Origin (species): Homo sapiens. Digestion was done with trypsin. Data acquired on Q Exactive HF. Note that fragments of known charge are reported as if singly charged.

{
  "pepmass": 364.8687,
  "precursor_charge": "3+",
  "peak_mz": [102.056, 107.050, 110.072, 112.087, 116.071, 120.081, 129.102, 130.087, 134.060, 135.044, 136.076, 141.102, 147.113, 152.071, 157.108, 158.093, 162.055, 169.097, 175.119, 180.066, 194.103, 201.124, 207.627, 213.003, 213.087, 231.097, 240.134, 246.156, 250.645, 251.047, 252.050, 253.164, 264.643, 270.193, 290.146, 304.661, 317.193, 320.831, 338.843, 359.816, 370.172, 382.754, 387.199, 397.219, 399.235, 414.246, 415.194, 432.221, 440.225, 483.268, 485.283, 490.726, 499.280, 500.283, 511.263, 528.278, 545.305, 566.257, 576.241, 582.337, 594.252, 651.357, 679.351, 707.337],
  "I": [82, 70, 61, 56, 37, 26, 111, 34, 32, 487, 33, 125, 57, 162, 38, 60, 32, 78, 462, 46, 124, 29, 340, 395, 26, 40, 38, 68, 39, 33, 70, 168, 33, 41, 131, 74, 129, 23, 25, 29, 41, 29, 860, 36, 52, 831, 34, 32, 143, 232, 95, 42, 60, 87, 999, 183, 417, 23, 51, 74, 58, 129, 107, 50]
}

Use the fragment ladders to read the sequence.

The 3+ precursor at m/z 364.8687 corresponds to a neutral mass of 1091.584 Da.

y series (read from the C-terminus; start 19.018, water plus a proton):
y1 175.119: +156.101 = R
y2 246.156: +71.037 = A
y3 317.193: +71.037 = A
y4 414.246: +97.053 = P
y5 485.283: +71.037 = A
y6 582.337: +97.054 = P
Step from the last y ion to MH+: 510.25 = an open gap

b ions: N-terminus first, starting mass one proton (1.007):
b ion 440.225: +439.218 = an open gap
b ion 511.263: +71.038 = A
b ion 679.351: +168.088 = a gap, perhaps A + P

So far the sequence reads {439.218}APAPAAR, with masses in place of the unread parts.

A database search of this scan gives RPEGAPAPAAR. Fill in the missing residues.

- RPEG: calculated 439.218, observed 439.218
Its calculated mass is 1091.584 Da, and the precursor gives 1091.584.

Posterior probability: 0.99
Ions assigned: E immonium 102.056 | R-17 immonium 112.087 | y(1)-18 157.108 | y(1)-17 158.093 | y(1) 175.119 | y(4)^2 207.627 | int APA 240.134 | y(2) 246.156 | b(6)^2 304.661 | y(3) 317.193 | y(4)-17 397.219 | y(4) 414.246 | b(4) 440.225 | a(5) 483.268 | y(5) 485.283 | b(5) 511.263 | y(6) 582.337 | a(7) 651.357 | b(7) 679.351